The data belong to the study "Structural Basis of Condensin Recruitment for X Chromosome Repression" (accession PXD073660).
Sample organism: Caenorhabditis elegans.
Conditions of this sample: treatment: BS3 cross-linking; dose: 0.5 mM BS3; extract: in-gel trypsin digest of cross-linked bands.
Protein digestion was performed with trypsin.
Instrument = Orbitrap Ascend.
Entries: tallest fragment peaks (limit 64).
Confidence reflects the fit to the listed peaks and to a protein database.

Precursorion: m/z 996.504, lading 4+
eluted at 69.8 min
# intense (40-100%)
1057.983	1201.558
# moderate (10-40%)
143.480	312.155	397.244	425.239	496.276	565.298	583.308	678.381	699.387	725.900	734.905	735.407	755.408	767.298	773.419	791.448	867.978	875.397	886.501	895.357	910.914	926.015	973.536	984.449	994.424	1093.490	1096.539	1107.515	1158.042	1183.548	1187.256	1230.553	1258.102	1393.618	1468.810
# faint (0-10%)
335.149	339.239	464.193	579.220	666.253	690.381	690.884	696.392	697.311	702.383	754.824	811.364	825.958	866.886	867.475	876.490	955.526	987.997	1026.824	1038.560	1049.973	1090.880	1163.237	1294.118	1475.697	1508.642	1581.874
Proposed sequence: [+26.0157]-LGDLASIPIKFDTAISTVFFAQLDYHVVQTSDEC[+57.0215]R [strong]
Modifications: an acetaldehyde adduct on the N-terminus and carbamidomethylation on C34
Intensity explained: 82%
Cleavages seen: 26 of 34
From protein: Chromosome condensation protein dpy-27 (dpy-27, P48996)
Residues: 627-661
Residues whose order the peaks leave open: L1-D3, P8-T13, C34-R35
Explained peaks: 312.155: b3 | 335.149: y2 | 339.239: int. PIK | 397.244: a4 | 425.239: b4 | 464.193: y3 | 496.276: b5 | 565.298: b6-H2O | 579.220: y4 | 583.308: b6 | 666.253: y5 | 678.381: b7-H2O | 690.381: b13-H2O 2+ | 690.884: b13-H2O 2+ iso1 | 696.392: b7 | 697.311: y11 2+ | 699.387: b13 2+ | 702.383: int. PIKFDT | 725.900: b14-H2O 2+ | 734.905: b14 2+ | 735.407: b14 2+ iso1 | 754.824: y12 2+ | 767.298: y6 | 791.448: b15 2+ | 811.364: y13 2+ | 825.958: b16-H2O 2+ | 866.886: y14-NH3 2+ | 875.397: y14 2+ | 876.490: b17-H2O 2+ | 895.357: y7 | 910.914: y15 2+ | 926.015: b18-H2O 2+ | 984.449: y16 2+ | 994.424: y8 | 1057.983: y17 2+ | 1093.490: y9 | 1096.539: y28 3+ | 1107.515: y18 2+ | 1158.042: y19 2+ | 1163.237: y30 3+ | 1201.558: y20 2+ | 1230.553: y10 | 1258.102: y21 2+ | 1393.618: y11 | 1468.810: b14 | 1508.642: y12 | 1581.874: b15